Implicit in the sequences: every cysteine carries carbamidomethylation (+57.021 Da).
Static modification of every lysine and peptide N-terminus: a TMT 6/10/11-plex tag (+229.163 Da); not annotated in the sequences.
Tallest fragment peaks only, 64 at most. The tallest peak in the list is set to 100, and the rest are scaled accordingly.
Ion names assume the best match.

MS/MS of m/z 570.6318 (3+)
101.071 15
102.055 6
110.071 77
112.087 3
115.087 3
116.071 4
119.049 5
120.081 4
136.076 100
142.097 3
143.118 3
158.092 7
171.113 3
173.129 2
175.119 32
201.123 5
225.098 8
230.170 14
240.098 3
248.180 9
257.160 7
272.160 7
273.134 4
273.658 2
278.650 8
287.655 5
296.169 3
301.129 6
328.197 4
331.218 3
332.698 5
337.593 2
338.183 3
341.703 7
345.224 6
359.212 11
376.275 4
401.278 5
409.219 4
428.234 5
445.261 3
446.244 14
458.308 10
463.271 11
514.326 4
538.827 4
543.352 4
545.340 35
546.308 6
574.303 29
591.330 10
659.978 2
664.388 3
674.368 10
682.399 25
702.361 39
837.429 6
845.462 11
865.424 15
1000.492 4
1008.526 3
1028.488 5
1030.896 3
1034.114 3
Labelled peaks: 136.076 imm Y | 110.071 imm H | 702.361 b4 | 545.340 y5 | 175.119 y1 | 574.303 b3 | 682.399 y6 | 101.071 imm Q | 865.424 b5 | 230.170 intact tag | 446.244 b2 | 359.212 b1 | 845.462 y7 | 458.308 y4 | 674.368 a4 | 225.098 int HS | 341.703 y6^2 | 158.092 y1-NH3 | 272.160 int SLA | 257.160 y2-NH3 | 301.129 int YH | 837.429 a5 | 102.055 imm E | 345.224 y3 | 546.308 a3 | 1028.488 b6 | 332.698 y6-H2O^2 | 201.123 int SL | 428.234 b2-H2O | 328.197 y3-NH3 | 409.219 int HSLA | 273.134 int YH-CO | 1000.492 a6 | 664.388 y6-H2O | 331.218 a1 | 112.087 imm R-NH3 | 143.118 int AV-CO | 171.113 int AV | 1008.526 y8 | 338.183 int HSL | 173.129 int SL-CO
First choice: ESQQYYHSLAVR (near certain, 99%)
Formula: C73[13C]4H117N20[15N]O23
Monoisotopic mass: 1708.8736 Da
Precursor error: -0.0 ppm
Matched intensity: 84%
Backbone bonds with an ion: 10 of 11
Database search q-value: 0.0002
Protein's organism: Mus musculus
Measured neutral mass: 1708.874 Da
Residues the ladder does not order: A10-V11

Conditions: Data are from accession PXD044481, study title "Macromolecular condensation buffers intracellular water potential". Taxon: Mus musculus. Experimental condition: material: primary lung fibroblasts; tmt channels: control, hypoosmotic, hyperosmotic, low temperature, high temperature (duplicates) mixed in one run. Enzyme: trypsin. Mass spectrometer Q Exactive, fragmentation HCD.